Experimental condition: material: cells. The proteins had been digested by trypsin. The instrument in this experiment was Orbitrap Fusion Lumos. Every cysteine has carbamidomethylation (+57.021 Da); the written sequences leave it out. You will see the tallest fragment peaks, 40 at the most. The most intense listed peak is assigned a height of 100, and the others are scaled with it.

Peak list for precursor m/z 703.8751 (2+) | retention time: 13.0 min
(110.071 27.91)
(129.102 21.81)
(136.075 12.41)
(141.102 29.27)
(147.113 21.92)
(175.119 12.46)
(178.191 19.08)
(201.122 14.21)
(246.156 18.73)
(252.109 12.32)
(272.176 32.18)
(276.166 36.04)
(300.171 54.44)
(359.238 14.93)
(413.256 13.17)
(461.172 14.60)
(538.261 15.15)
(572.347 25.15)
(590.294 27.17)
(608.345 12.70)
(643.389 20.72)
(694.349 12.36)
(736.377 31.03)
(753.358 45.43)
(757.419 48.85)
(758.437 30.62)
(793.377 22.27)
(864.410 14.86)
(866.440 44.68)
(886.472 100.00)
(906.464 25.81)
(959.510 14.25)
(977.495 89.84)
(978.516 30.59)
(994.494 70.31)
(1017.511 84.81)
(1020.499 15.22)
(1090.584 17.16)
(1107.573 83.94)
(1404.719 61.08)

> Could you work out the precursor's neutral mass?
1405.736 Da, obtained as 2 × (m/z − 1.00728).

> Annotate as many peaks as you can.
136.075: immonium Y, 175.119: y1, 272.176: a2, 276.166: y2, 300.171: b2, 413.256: b3, 590.294: y5, 753.358: y6, 866.440: y7, 994.494: y8, 1107.573: y9

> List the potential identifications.
LWLQLYQADTR - confident, 99%

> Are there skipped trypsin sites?
No missed cleavages.